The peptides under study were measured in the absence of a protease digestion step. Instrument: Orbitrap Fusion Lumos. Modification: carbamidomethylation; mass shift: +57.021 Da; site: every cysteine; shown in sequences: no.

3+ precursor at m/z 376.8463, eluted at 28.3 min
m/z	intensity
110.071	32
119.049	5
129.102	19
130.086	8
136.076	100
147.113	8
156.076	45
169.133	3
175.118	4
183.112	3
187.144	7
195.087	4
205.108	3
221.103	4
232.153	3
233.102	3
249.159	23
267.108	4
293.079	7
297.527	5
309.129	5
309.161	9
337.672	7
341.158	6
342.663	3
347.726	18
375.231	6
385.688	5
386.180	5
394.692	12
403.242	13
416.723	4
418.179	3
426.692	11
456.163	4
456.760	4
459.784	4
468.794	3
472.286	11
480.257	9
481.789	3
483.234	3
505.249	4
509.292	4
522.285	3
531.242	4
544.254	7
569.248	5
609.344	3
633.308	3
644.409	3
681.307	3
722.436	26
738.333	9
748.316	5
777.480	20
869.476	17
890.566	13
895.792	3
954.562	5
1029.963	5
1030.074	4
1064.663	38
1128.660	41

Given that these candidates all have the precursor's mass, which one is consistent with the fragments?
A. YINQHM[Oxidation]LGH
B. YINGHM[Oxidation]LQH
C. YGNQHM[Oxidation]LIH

Answer: B
Matched b and y fragment ions: 4 for A, 7 for B and 2 for C.

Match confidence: 99%
Fragment matches:
156.076  y1
544.254  y4
681.307  y5
341.158  y5²⁺
738.333  y6
426.692  y7²⁺
483.234  y8²⁺
267.108  y2-NH3
480.257  y4-CH4SO
309.161  y5-CH4SO²⁺
394.692  y7-CH4SO²⁺
418.179  y7-NH3²⁺
249.159  a2
309.129  internal-NGH
456.163  internal-NGHM[Oxidation]
110.071  imm(H)
136.076  imm(Y)